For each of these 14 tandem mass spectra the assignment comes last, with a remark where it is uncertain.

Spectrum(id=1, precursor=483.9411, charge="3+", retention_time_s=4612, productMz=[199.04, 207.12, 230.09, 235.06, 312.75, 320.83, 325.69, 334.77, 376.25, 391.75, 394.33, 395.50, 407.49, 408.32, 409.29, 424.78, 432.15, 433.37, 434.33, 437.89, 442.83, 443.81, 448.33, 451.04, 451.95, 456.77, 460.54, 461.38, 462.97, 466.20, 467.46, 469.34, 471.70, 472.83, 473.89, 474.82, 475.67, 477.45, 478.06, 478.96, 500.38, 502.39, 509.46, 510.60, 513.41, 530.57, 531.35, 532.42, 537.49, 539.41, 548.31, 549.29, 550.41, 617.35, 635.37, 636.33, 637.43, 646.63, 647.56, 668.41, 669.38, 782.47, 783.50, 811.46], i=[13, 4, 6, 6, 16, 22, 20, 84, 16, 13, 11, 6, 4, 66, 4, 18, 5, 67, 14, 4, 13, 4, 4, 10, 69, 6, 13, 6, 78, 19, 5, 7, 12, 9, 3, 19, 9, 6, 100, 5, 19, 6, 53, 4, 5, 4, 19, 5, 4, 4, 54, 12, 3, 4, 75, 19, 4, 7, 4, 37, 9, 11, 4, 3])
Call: (tmt)-SLTHFSN(deam)GK(tmt) (near certain, 99%)
Chemical formula: C59[13C]8H106N14[15N]2O19; Protein: Low-density lipoprotein receptor-related protein 10 (LRP10, Q7Z4F1); Residues whose order the peaks leave open: S1-T3
What each peak is: b4-18^2 at 325.69; b4^2 at 334.77; y1 at 376.25; y5^2 at 391.75; b5^2 at 408.32; y2 at 433.37; y2 M+1 at 434.33; b6-18^2 at 442.83; b6^2 at 451.95; y6^2 at 460.54; parent-18^3 at 478.06; b7-18^2 at 500.38; b7^2 at 509.46; b3-18 at 513.41; b3 at 531.35; b3 M+1 at 532.42; y3 at 548.31; y3 M+1 at 549.29; y4-18 at 617.35; y4 at 635.37; y4 M+1 at 636.33; b4 at 668.41; b4 M+1 at 669.38; y5 at 782.47; y5 M+1 at 783.50

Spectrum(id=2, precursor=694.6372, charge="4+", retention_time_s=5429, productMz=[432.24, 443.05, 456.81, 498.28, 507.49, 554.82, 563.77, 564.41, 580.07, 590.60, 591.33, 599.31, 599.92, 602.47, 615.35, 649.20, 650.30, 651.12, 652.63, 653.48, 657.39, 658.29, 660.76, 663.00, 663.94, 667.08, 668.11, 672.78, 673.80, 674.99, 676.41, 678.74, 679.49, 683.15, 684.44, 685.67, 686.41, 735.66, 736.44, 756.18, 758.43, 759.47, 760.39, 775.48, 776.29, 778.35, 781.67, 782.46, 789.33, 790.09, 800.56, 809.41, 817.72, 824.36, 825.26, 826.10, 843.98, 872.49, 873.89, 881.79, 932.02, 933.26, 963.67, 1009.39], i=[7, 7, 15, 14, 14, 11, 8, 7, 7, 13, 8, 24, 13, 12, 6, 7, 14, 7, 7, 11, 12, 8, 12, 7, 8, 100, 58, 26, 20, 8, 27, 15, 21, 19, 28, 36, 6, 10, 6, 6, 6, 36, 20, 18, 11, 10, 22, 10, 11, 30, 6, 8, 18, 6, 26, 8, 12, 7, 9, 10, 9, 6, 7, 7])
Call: (tmt)-VAC(cam)GSAHTLAWSTSK(tmt)PASAGK(tmt) selected as M+1 (near certain, 99%)
Chemical formula: C113[13C]12H203N30[15N]3O35S; Protein: E3 ubiquitin-protein ligase HERC2 (HERC2, O95714); Residues whose order the peaks leave open: V1-A6, W11-K15, P16-A17, S18-K21
What each peak is: b7^2 at 456.81; b8^2 at 507.49; b9^2 at 563.77; y4 at 591.33; b10^2 or b4-18 at 599.31; b5-18 at 686.41; y6 at 759.47; y6 M+1 at 760.39; b6 at 775.48; b6 M+1 at 776.29; y11^2 at 789.33; y12^2 at 825.26; y13^2 at 881.79; y14^2 at 932.02

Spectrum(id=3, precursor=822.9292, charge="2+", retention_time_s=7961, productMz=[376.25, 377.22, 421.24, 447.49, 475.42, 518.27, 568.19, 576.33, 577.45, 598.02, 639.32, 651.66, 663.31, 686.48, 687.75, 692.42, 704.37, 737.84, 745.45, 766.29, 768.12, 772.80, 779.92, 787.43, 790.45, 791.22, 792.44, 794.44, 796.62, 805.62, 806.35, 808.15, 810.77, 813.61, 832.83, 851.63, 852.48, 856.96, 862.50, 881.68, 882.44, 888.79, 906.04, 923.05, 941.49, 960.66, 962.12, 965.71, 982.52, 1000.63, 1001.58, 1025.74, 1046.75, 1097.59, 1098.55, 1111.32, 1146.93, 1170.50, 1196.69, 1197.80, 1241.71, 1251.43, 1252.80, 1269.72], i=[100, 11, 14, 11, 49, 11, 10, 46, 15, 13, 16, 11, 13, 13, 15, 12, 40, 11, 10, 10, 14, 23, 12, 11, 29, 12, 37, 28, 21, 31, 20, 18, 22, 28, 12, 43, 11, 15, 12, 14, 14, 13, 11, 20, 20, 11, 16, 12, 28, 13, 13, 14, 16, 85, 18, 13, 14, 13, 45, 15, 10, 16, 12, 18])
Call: YEGVVDMFQTVK(tmt) (near certain, 99%)
Chemical formula: C72[13C]4H118N15[15N]O22S; Protein: Receptor-type tyrosine-protein phosphatase F (PTPRF, P10586); Residues whose order the peaks leave open: Y1-V4
What each peak is: y1 at 376.25; y1 M+1 at 377.22; a4 at 421.24; y2 at 475.42; y3 at 576.33; y3 M+1 at 577.45; b6 at 663.31; y4-18 at 686.48; y4 at 704.37; b7 at 794.44; y5 at 851.63; y5 M+1 at 852.48; b8 at 941.49; y6 at 982.52; y7 at 1097.59; y7 M+1 at 1098.55; b10 at 1170.50; y8 at 1196.69; y8 M+1 at 1197.80; b11 at 1269.72

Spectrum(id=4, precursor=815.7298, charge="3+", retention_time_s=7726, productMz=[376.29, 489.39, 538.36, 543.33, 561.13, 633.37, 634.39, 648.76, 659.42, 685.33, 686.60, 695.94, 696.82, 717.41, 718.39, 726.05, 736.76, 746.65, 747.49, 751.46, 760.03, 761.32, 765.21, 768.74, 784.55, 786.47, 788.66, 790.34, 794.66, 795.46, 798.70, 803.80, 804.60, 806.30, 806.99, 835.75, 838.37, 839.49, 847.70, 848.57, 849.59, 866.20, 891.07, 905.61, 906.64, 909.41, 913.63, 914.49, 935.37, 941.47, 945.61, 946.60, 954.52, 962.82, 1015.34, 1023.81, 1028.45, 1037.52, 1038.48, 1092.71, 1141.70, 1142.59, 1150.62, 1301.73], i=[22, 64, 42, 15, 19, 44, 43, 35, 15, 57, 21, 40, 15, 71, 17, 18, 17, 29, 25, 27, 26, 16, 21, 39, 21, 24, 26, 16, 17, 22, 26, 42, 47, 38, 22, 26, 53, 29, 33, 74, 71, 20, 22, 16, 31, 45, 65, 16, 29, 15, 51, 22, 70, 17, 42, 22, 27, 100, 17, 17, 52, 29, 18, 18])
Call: (tmt)-MEGSTISSN(deam)GTLGAASNVFESR (likely, 80%)
What each peak is: y6^2 at 376.29; y4 at 538.36; b11^2 at 648.76; b12-18^2 at 695.94; b5-18 at 717.41; b5-18 M+1 at 718.39; y6 at 751.46; b14-18^2 at 760.03; b14^2 at 768.74; b15-18^2 at 795.46; b15^2 at 804.60; y7 at 838.37; y7 M+1 at 839.49; b6 at 848.57; y18^2 at 906.64; y8 at 909.41; b7 at 935.37; b18-18^2 at 945.61; b18^2 at 954.52; b19^2 at 1028.45; y10 at 1037.52; y10 M+1 at 1038.48; b20^2 at 1092.71; y11 at 1150.62

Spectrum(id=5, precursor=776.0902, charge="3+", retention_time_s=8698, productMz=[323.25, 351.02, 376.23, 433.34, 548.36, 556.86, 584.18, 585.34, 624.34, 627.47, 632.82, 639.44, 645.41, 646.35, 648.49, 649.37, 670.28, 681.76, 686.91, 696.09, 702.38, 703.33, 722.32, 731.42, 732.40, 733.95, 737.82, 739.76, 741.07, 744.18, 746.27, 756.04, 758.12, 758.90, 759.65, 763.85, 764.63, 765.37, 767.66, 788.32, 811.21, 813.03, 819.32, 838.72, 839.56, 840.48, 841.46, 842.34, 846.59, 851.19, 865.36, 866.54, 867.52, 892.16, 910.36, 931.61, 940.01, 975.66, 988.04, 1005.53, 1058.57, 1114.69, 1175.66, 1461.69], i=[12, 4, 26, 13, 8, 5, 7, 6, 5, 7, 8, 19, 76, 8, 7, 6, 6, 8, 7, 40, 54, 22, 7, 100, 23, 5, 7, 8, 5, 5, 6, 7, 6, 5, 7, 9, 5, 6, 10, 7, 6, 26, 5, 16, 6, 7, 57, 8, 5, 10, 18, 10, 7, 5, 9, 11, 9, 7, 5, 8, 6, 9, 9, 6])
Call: (tmt)-LDIVEDSIYIAYGPN(deam)GK(tmt) (near certain, 98%)
Chemical formula: C101[13C]8H170N20[15N]2O33; Protein: RNA-binding protein 12 (RBM12, Q9NTZ6); Residues whose order the peaks leave open: L1-I8
What each peak is: y4^2 at 323.25; y1 at 376.23; y2 at 433.34; y3 at 548.36; y4-18 at 627.47; b9^2 at 639.44; y4 at 645.41; y4 M+1 at 646.35; b10-18^2 at 686.91; b10^2 at 696.09; y5 at 702.38; y5 M+1 at 703.33; b11^2 at 731.42; b12^2 at 813.03; b13^2 at 841.46; y6 at 865.36; y6 M+1 at 866.54; b8 at 1114.69; b11 at 1461.69

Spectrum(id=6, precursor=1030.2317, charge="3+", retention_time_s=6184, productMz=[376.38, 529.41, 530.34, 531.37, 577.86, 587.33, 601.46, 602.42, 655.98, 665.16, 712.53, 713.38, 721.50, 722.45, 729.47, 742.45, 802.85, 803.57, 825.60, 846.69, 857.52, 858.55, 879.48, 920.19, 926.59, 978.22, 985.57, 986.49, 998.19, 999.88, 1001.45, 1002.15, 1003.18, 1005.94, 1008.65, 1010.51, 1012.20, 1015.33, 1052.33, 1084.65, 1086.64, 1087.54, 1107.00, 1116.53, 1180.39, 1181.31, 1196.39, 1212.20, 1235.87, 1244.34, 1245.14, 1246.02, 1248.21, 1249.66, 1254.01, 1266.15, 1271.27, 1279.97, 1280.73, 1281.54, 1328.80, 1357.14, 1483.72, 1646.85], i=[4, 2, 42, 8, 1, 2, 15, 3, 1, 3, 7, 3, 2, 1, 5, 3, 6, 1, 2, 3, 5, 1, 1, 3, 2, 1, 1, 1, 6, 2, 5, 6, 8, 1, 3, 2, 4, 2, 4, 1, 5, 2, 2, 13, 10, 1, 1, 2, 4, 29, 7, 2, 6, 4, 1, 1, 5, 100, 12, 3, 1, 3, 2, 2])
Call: (tmt)-K(tmt)PQTVAASSIYSM(ox)YTQQQAPGK(tmt) selected as M+1 (near certain, 99%)
Chemical formula: C128[13C]12H226N31[15N]3O41S; Protein: Apoptosis-stimulating of p53 protein 2 (TP53BP2, Q13625); Residues whose order the peaks leave open: K1-A6, A7-S9, P20-G21
What each peak is: y1 at 376.38; y3 at 530.34; y3 M+1 at 531.37; y4 at 601.46; y4 M+1 at 602.42; b9^2 at 665.16; y5 at 729.47; y11^2 at 742.45; b11^2 at 802.85; b12^2 at 846.69; y6 at 857.52; y6 M+1 at 858.55; b13^2 at 920.19; b14^2 at 1001.45; y16^2 at 1003.18; b15^2 at 1052.33; y8 at 1086.64; y8 M+1 at 1087.54; b16^2 at 1116.53; b17^2 at 1180.39; b18^2 at 1244.34; y9 at 1249.66; b19^2 at 1279.97; b9 at 1328.80; y11 at 1483.72; y12 at 1646.85

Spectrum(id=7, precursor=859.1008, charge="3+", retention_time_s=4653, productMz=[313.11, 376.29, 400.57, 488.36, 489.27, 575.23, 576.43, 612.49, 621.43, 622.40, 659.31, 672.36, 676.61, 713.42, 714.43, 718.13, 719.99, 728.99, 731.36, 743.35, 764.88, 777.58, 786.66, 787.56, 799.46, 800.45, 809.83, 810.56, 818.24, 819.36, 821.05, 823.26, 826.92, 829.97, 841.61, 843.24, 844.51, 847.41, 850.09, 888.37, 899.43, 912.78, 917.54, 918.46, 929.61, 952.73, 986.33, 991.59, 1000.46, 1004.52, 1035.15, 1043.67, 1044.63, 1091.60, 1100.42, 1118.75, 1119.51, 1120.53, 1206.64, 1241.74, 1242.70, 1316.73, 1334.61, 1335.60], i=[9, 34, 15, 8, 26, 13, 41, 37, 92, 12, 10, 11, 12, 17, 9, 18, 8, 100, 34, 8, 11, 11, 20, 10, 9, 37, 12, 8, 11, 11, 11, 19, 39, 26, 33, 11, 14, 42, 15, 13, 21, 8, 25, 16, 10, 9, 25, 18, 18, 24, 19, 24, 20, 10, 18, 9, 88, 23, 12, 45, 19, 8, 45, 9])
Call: (tmt)-EESGVSVSN(deam)SQPTNESHSIK(tmt) (very likely, 95%)
Chemical formula: C101[13C]8H177N27[15N]2O42; Protein: Equilibrative nucleoside transporter 1 (SLC29A1, Q99808); Residues whose order the peaks leave open: E1-E2, G4-V5, S6-V7, P12-T13
What each peak is: y1 at 376.29; b2 at 488.36; y2 at 489.27; b3 at 575.23; y3 at 576.43; y9^2 at 621.43; y4 at 713.42; y4 M+1 at 714.43; y11-18^2 at 719.99; y11^2 at 728.99; b5 at 731.36; y12-18^2 at 777.58; y12^2 at 786.66; y5 at 800.45; y13-18^2 at 821.05; y13^2 at 829.97; b15^2 at 888.37; b7-18 at 899.43; b7 at 917.54; b7 M+1 at 918.46; y6 at 929.61; b17-18^2 at 991.59; b17^2 at 1000.46; b8 at 1004.52; b18-18^2 at 1035.15; y7 at 1043.67; a9 or b19-18^2 at 1091.60; b9 at 1119.51; b9 M+1 at 1120.53; b10 at 1206.64; y9 at 1241.74; y9 M+1 at 1242.70; b11 at 1334.61; b11 M+1 at 1335.60

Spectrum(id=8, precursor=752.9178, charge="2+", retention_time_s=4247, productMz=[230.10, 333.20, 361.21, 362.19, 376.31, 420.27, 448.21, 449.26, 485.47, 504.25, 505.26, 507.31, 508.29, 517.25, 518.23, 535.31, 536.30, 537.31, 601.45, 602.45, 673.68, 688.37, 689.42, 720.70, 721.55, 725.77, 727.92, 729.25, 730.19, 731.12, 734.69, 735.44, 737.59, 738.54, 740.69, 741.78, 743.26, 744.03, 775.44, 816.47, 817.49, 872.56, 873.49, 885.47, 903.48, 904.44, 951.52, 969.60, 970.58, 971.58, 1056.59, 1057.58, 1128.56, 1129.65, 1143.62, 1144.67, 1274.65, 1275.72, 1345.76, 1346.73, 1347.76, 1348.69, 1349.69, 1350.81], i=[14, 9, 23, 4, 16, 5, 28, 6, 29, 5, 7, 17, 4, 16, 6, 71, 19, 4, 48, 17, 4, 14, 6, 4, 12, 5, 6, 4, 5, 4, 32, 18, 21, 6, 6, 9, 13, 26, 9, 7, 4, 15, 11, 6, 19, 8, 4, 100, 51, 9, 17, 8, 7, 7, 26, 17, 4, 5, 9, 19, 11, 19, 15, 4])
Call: (tmt)-MSSPPSSPQK(tmt) selected as M+1 (near certain, 99%)
Chemical formula: C59[13C]8H112N14[15N]2O20S; Protein: Fibronectin type-III domain-containing protein 3A (FNDC3A, Q9Y2H6); Residues whose order the peaks leave open: none
What each peak is: a1 at 333.20; b1 at 361.21; b1 M+1 at 362.19; y1 at 376.31; a2 at 420.27; b2 at 448.21; b2 M+1 at 449.26; y7^2 at 485.47; y2 at 504.25; a3 at 507.31; b3-18 at 517.25; b3-18 M+1 at 518.23; b3 at 535.31; b3 M+1 at 536.30; y3 at 601.45; y3 M+1 at 602.45; y4 at 688.37; y4 M+1 at 689.42; parent-18^2 at 743.26; y5 at 775.44; b6 at 816.47; b6 M+1 at 817.49; y6 at 872.56; y6 M+1 at 873.49; b7-18 at 885.47; b7 at 903.48; b7 M+1 at 904.44; y7-18 at 951.52; y7 at 969.60; y7 M+1 at 970.58; y8 at 1056.59; y8 M+1 at 1057.58; b9 at 1128.56; y9 at 1143.62; y9 M+1 at 1144.67

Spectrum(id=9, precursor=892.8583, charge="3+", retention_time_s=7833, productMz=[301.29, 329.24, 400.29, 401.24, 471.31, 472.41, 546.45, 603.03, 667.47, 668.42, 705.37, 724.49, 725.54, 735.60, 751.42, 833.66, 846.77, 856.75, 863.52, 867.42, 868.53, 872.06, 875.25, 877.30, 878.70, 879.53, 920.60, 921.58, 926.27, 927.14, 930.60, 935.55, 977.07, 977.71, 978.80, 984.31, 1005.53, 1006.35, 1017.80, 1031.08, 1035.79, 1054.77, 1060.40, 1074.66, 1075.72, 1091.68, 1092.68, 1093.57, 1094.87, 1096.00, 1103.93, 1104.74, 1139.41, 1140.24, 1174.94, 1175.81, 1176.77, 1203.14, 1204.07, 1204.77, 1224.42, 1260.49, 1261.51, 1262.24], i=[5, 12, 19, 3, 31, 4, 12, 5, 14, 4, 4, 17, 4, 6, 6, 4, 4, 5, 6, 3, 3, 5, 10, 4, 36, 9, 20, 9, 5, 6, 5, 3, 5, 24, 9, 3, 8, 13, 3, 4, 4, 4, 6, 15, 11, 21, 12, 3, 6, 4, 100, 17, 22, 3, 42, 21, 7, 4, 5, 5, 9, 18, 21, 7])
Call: (tmt)-VAAPVGPVGPTPTVLPMGAPVPR(me)PR (likely, 80%)
What each peak is: a1 at 301.29; b1 at 329.24; b2 at 400.29; b2 M+1 at 401.24; b3 at 471.31; b3 M+1 at 472.41; y10^2 at 546.45; y11^2 at 603.03; b5 at 667.47; b5 M+1 at 668.42; b6 at 724.49; b6 M+1 at 725.54; y6 at 735.60; y14^2 at 751.42; y8 at 863.52; y17^2 at 878.70; b8 at 920.60; b8 M+1 at 921.58; b18-18^2 at 927.14; y19^2 at 977.07; b9 at 977.71; b9 M+1 at 978.80; y20^2 at 1005.53; b10 at 1074.66; b10 M+1 at 1075.72; y10 at 1091.68; y10 M+1 at 1092.68; y22^2 at 1103.93; y23^2 at 1139.41; y24^2 at 1174.94; b23^2 at 1203.14; y11 at 1204.77

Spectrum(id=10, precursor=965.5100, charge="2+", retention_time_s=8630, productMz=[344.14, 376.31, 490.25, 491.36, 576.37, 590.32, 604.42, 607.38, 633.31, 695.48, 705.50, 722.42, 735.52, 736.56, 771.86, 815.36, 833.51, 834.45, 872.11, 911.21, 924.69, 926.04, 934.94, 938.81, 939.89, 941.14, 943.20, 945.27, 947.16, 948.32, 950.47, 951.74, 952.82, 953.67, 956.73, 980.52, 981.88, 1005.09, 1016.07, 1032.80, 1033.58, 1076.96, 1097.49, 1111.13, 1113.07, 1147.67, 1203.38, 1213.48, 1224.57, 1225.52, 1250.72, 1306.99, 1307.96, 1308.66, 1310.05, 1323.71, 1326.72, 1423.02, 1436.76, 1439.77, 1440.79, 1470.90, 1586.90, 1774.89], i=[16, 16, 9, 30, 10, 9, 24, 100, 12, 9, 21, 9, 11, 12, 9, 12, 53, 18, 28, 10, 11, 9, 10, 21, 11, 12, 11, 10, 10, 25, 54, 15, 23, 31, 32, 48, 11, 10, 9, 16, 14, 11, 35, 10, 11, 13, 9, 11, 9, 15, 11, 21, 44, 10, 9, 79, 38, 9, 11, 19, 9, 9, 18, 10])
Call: (tmt)-NFLTQFPMDLYVGR (near certain, 99%)
Chemical formula: C87[13C]4H137N20[15N]O23S; Protein: Amphoterin-induced protein 2 (AMIGO2, Q86SJ2); Residues whose order the peaks leave open: P7-M8, Y11-R14
What each peak is: b1 at 344.14; b2 at 491.36; a3 at 576.37; y5-17 at 590.32; b3 at 604.42; y5 at 607.38; b4 at 705.50; y6 at 722.42; b5 at 833.51; b5 M+1 at 834.45; y8 at 950.47; parent-18^2 at 956.73; b6 at 980.52; y9 at 1097.49; y10 at 1225.52; y11-18 at 1308.66; b9 at 1323.71; y11 at 1326.72; b10 at 1436.76; y12 at 1439.77; y12 M+1 at 1440.79; y13 at 1586.90

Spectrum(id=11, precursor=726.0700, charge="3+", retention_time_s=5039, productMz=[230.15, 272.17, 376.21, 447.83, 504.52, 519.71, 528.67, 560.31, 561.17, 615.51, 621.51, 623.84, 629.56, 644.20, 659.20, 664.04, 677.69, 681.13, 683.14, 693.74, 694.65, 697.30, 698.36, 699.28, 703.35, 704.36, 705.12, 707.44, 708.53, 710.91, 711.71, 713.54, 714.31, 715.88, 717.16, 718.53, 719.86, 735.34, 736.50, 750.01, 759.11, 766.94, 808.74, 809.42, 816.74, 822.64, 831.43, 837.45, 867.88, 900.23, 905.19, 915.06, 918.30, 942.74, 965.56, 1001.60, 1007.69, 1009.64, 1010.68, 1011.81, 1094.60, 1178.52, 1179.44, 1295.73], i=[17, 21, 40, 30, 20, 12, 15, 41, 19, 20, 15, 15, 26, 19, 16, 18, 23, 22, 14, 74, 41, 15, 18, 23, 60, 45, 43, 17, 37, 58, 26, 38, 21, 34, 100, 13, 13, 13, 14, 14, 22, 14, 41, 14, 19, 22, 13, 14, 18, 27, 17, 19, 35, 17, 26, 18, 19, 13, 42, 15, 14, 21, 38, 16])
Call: (tmt)-ASAALHNIIHSQPDDK(tmt) selected as M+1 (near certain, 99%)
Chemical formula: C89[13C]8H157N25[15N]2O29; Protein: Adenomatous polyposis coli protein (APC, P25054); Residues whose order the peaks leave open: A1-L5, I9-H10, P13-D15
What each peak is: y1 at 376.21; b7^2 at 447.83; b8^2 at 504.52; b10^2 at 629.56; b11-18^2 at 664.04; y10^2 at 698.36; y4 at 703.35; parent-18^3 at 719.86; y11^2 at 766.94; y5 at 831.43; y6 at 918.30; b8 at 1007.69

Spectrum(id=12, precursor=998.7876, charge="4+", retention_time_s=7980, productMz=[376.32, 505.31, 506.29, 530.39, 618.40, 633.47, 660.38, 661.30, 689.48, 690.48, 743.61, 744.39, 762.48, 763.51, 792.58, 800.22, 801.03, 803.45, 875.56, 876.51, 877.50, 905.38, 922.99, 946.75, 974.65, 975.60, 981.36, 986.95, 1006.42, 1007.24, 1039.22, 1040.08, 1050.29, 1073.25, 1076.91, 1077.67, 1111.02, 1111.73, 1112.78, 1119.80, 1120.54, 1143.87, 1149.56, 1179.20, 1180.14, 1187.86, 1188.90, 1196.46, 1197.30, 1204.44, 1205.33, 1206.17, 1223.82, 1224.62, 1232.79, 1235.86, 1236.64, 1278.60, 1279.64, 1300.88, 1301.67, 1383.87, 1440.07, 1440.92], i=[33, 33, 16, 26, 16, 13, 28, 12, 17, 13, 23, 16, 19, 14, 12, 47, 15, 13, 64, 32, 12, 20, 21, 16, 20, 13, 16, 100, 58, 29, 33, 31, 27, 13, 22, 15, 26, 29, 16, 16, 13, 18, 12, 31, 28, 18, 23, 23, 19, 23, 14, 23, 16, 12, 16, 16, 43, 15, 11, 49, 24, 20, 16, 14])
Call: (tmt)-ESVDLPEEK(tmt)LPISDSPPDTQEIHVIEQEK(tmt) selected as M+3 (very likely, 90%); else (tmt)-ESVDLPEEK(tmt)LPISDSPPDTQ(deam)EIHVIEQEK(tmt) selected as M+2 (long shot, 5%)
Chemical formula: C167[13C]12H289N38[15N]3O60; Protein: Protein ELYS (AHCTF1, Q8WYP5); Residues whose order the peaks leave open: E1-D4, P6-K9, P11-D14, P16-D18, T19-I22
What each peak is (first sequence): y1 at 376.32; y2 at 505.31; y3 at 633.47; b4 at 660.38; b4 M+1 at 661.30; b9^2 at 743.61; y4 at 762.48; b10^2 at 800.22; y5 at 875.56; y5 M+1 at 876.51; y14^2 at 946.75; y6 at 974.65; y6 M+1 at 975.60; b14^2 at 1006.42; b24^3 at 1039.22; y24^3 at 1073.25; y7 at 1111.73; y7 M+1 at 1112.78; y19^2 at 1196.46; b18^2 at 1204.44; b22^2 at 1440.07

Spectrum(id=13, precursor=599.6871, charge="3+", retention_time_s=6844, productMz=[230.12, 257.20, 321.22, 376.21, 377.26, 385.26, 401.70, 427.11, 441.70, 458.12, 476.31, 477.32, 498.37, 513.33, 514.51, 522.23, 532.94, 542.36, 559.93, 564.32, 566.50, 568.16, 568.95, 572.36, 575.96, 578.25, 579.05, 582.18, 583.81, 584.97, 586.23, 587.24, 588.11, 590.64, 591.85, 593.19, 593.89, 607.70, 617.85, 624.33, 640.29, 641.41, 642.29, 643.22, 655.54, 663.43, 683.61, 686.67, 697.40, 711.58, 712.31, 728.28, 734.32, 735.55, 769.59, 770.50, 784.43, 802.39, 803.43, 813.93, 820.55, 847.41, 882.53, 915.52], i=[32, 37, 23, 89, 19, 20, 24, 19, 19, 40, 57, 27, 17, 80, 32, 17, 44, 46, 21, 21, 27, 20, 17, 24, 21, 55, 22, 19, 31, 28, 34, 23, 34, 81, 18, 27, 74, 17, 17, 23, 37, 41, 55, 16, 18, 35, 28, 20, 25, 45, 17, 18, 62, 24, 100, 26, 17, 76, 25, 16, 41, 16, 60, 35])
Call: (tmt)-LQAVQILC(cam)EHK(tmt) (near certain, 99%)
Chemical formula: C74[13C]8H139N19[15N]2O21S; Protein: Ankycorbin (RAI14, Q9P0K7); Residues whose order the peaks leave open: L1-A3
What each peak is: y1 at 376.21; y1 M+1 at 377.26; b5^2 at 385.26; y4^2 at 401.70; b6^2 at 441.70; y5^2 at 458.12; b7^2 at 498.37; y2 at 513.33; y2 M+1 at 514.51; b3 at 542.36; b8^2 at 578.25; parent-18^3 at 593.89; b4-17 or y3-18 at 624.33; b4 at 641.41; y3 at 642.29; y3 M+1 at 643.22; b10^2 at 711.58; y4-18 at 784.43; y4 at 802.39; y4 M+1 at 803.43; b6 at 882.53; y5 at 915.52

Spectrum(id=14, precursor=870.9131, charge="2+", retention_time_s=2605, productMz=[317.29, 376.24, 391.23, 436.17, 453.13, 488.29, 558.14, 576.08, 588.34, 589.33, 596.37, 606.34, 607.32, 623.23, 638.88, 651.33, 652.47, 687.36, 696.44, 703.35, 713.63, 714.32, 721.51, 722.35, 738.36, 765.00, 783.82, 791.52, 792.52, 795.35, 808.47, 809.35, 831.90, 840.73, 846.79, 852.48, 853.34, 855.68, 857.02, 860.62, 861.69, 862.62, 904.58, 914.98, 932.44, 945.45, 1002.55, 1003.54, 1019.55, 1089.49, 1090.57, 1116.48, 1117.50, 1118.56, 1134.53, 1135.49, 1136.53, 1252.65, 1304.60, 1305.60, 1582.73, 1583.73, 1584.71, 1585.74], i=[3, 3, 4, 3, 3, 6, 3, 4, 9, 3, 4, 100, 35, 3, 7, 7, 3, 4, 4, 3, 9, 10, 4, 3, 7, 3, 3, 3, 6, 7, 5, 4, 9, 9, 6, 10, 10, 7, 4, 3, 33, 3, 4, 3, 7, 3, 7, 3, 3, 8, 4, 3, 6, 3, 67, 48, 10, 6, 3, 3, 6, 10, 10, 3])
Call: (tmt)-SGNYSGHSDGISSSR selected as M+1 (near certain, 99%)
Chemical formula: C67[13C]4H111N22[15N]O28; Protein: Rho GTPase-activating protein 21 (ARHGAP21, Q5T5U3); Residues whose order the peaks leave open: G2-N3, G10-I11, S12-R15
What each peak is: b1 at 317.29; y4 at 436.17; b3 at 488.29; y6-18 at 588.34; y6 at 606.34; y6 M+1 at 607.32; a4 at 623.23; b4 at 651.33; b4 M+1 at 652.47; b5 at 738.36; b6 at 795.35; y8 at 808.47; parent-18^2 at 861.69; b7 at 932.44; y9 at 945.45; b8 at 1019.55; y11 at 1089.49; y11 M+1 at 1090.57; b9-18 at 1116.48; b9-17 at 1117.50; b9-17 M+1 at 1118.56; b9 at 1134.53; b9 M+1 at 1135.49; y12 at 1252.65; b11 at 1304.60

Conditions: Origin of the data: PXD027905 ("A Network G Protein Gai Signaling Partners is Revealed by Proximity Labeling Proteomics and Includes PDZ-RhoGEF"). Organism(s): Homo sapiens. The peptides come from proteins digested with trypsin. Instrument: Orbitrap Fusion, CID. Low-resolution MS/MS; allow 0.5 m/z on fragment masses.